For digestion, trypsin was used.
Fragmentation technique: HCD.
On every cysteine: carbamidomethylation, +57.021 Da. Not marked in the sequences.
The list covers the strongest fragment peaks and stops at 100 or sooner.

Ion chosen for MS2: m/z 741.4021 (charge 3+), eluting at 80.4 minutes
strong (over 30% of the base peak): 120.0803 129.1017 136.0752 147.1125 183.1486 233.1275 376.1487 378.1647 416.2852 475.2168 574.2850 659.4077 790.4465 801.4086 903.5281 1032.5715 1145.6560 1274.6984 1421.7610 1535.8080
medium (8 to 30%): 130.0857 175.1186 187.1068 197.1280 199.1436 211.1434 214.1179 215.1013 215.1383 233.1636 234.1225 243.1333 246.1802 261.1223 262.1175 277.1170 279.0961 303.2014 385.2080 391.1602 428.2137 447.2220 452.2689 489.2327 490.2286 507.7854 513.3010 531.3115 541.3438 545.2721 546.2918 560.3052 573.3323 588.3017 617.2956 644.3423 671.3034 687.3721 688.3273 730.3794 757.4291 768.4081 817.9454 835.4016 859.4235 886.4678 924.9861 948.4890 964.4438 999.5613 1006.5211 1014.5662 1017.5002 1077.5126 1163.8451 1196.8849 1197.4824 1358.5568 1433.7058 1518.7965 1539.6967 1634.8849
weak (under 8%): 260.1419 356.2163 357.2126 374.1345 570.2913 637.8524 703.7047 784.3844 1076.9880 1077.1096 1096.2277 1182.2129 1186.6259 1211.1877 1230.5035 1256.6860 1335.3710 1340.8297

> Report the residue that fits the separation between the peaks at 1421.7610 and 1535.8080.
The gap amounts to 114.0470; the matching residue is asparagine (N) at residue mass 114.0429.

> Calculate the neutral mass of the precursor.
Neutral mass: 2221.184 Da; formula: (m/z − 1.00728) × 3.

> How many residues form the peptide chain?
Its length is 19 residues.

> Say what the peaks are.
{"376.1487": "internal PYD", "1032.5715": "y9", "790.4465": "y7", "233.1275": "internal PY-CO", "120.0803": "F immonium", "475.2168": "internal PYDV", "1145.6560": "y10", "903.5281": "y8", "416.2852": "y4", "129.1017": "y1-H2O", "1274.6984": "y11", "183.1486": "a2", "136.0752": "Y immonium", "659.4077": "y6", "1421.7610": "y12", "1535.8080": "y13", "147.1125": "y1", "378.1647": "internal YDV", "574.2850": "internal PYDVV", "801.4086": "b7", "688.3273": "internal PYDVVN", "768.4081": "y13++", "1077.5126": "b9", "279.0961": "internal YD", "261.1223": "internal PY", "211.1434": "b2", "531.3115": "y5", "817.9454": "y14++", "588.3017": "b5", "214.1179": "internal VN", "303.2014": "y3", "215.1013": "internal DV", "489.2327": "b4", "243.1333": "internal EI", "391.1602": "internal NFE", "187.1068": "internal DV-CO", "262.1175": "internal NF", "924.9861": "y16++", "130.0857": "y1-NH3", "560.3052": "a5", "687.3721": "b6", "1006.5211": "y17++", "277.1170": "internal FE", "513.3010": "y5-H2O", "452.2689": "y8++", "490.2286": "internal VNFE", "215.1383": "internal EI-CO", "1634.8849": "y14", "507.7854": "y9-H2O++", "234.1225": "internal NF-CO", "573.3323": "y10++", "246.1802": "y2", "1014.5662": "y9-H2O", "428.2137": "internal DVVN", "199.1436": "internal VV", "385.2080": "internal DLGV", "260.1419": "internal MK", "357.2126": "internal KDL", "1256.6860": "y11-H2O", "703.7047": "y18+++", "784.3844": "b7-NH3", "356.2163": "internal IEL", "637.8524": "y11++", "570.2913": "b5-H2O"}

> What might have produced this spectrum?
#1 LPYDVVNFEIELMKDLGVK, firm, 99%